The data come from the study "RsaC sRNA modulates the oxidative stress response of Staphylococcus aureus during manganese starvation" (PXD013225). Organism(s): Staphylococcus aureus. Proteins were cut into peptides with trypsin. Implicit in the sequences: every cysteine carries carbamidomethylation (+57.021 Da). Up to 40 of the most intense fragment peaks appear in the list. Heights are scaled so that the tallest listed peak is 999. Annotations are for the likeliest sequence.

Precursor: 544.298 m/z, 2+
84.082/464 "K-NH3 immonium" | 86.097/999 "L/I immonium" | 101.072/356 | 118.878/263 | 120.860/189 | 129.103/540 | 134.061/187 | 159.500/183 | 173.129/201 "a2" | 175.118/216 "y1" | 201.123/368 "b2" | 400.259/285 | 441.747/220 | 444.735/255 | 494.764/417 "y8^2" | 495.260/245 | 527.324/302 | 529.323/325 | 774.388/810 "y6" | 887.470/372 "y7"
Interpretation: VTLNNNEKR
Assignment confidence: secure, 98%
Close rivals: -
Residues whose order the peaks leave open: N4-K8